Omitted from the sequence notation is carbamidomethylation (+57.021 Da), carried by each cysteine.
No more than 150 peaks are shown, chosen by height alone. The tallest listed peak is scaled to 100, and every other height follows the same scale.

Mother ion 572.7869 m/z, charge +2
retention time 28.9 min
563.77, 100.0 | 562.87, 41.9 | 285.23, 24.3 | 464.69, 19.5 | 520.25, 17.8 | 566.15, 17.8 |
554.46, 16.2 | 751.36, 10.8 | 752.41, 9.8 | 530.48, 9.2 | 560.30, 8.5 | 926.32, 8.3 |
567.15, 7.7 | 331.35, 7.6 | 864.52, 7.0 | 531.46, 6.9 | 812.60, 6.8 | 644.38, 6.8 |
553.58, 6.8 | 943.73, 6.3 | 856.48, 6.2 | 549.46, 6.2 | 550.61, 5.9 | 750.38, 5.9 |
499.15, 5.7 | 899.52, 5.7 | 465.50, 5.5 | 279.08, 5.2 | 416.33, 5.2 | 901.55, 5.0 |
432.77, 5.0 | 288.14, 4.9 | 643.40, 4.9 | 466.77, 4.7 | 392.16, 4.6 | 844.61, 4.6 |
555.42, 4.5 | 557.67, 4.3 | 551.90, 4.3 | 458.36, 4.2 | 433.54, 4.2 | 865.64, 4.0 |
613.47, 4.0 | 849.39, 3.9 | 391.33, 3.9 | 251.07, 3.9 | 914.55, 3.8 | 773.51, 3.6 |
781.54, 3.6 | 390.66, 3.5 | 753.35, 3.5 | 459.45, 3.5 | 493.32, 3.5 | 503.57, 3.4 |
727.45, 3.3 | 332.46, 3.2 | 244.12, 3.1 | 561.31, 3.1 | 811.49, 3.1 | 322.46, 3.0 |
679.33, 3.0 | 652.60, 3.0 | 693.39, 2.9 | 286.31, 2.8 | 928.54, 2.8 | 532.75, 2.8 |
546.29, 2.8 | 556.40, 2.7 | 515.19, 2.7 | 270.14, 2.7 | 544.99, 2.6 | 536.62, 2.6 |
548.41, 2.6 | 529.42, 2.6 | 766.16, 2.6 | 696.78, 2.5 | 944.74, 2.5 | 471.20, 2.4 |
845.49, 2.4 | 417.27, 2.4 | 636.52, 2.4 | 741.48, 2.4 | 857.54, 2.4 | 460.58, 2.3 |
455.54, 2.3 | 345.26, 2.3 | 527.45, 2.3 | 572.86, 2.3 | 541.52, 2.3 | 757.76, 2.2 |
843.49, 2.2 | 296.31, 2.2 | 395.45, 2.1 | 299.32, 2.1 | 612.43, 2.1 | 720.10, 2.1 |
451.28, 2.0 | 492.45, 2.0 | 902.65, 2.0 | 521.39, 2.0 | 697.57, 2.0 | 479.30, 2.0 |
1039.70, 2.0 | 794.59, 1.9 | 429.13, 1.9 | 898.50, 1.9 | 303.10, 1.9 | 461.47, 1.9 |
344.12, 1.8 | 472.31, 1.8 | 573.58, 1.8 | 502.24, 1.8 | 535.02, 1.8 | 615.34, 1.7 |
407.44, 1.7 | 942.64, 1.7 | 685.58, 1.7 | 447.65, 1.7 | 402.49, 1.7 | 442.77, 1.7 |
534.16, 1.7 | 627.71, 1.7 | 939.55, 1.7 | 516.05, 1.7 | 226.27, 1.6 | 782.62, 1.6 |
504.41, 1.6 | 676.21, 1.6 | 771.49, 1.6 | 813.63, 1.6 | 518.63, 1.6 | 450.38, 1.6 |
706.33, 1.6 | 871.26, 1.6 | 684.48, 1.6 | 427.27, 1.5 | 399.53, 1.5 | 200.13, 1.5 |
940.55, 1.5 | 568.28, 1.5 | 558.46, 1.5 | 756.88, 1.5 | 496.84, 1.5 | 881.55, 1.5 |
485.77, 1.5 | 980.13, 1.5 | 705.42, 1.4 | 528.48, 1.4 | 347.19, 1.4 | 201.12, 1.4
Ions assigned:
563.77: prec-H2O++
849.39: y8
926.32: b9
Ranked matches: {"PVVVADCGQLS": "95%"}
Precursor error: -0.1 ppm | Cleavages seen: 2 of 10 | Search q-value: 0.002 | Neutral mass: 1143.559 Da | Residues the ladder does not order: P1-V3, V4-Q9, L10-S11

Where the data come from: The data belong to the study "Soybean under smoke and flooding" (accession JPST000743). The sample: organism: Glycine max. The peptides result from digestion with trypsin. Instrument for these spectra: LTQ Orbitrap. Low-resolution MS/MS; allow 0.5 m/z on fragment masses.